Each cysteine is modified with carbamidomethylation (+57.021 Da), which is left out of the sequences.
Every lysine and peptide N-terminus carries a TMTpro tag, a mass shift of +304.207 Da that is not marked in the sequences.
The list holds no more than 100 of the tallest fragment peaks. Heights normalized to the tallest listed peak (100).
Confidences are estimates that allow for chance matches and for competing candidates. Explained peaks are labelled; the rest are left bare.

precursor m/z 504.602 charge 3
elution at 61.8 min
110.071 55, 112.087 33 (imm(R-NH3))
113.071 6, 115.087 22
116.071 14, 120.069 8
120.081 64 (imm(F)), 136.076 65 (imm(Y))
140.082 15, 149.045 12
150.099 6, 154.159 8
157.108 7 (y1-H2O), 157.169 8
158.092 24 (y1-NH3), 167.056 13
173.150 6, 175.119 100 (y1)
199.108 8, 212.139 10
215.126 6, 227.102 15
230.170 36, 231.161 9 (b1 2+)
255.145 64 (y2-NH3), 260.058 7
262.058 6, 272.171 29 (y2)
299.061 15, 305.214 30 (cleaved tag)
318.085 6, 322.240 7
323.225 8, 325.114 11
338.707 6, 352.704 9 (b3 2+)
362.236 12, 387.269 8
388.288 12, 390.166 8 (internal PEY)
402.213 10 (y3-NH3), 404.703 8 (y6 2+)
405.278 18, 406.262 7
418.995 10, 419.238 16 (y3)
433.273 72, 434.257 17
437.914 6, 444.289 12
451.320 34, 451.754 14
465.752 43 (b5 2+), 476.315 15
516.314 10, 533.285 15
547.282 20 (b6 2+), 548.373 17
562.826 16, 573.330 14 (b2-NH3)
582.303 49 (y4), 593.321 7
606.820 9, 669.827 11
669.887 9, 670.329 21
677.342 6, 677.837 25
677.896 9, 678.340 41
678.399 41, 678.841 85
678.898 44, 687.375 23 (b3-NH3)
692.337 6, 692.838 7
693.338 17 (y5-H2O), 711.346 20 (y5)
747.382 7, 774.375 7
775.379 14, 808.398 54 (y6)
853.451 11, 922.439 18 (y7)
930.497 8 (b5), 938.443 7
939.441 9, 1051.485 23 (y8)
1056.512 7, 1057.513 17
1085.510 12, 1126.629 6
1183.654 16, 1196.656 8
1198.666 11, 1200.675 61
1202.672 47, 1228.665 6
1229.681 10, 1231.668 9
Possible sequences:
  RENPEYFPR (prob. 0.99)
Theoretical neutral mass: 1510.7853 Da; Share of listed intensity explained: 39%; Bonds covered: 8 of 8; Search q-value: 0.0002; Protein: Mitochondrial dynamics protein MIEF1 (MIEF1, Q9NQG6); Residues: 235-243; Neutral mass: 1510.784 Da; Stretches of unproven order: none

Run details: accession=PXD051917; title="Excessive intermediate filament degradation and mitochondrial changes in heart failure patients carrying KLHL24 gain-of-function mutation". Taxonomy: Homo sapiens. The digest was prepared with trypsin. These are HCD spectra acquired on Orbitrap Exploris 480.